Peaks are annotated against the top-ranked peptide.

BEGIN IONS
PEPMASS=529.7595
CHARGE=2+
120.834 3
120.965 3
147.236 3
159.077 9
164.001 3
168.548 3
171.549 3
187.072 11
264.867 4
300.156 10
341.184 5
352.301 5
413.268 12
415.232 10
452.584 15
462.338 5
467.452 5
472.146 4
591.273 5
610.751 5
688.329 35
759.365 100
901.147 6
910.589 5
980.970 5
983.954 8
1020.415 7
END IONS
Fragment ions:
759.37 y8
688.33 y7
187.07 b2
300.16 b3
415.23 y4
159.08 a2
341.18 y3-NH3
Potential peptides: {"DAIASGEGPNK": "high, 90%"}
PTMs: none
Theoretical neutral mass: 1057.5040 Da
Error: +0.4 ppm
Matched intensity: 62%
Cleavages seen: 4 of 10
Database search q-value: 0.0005
Taxon: Arabidopsis thaliana
Precursor neutral mass: 1057.504 Da

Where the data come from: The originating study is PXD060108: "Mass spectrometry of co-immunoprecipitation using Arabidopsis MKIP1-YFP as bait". Taxonomy: Arabidopsis thaliana. Experimental condition: strain: Col-0; extract: anti-YFP co-immunoprecipitate. Digestion of the proteins employed trypsin. Acquired on Q Exactive. Processing: isotope clusters collapsed and converted to charge 1; other peaks left as measured.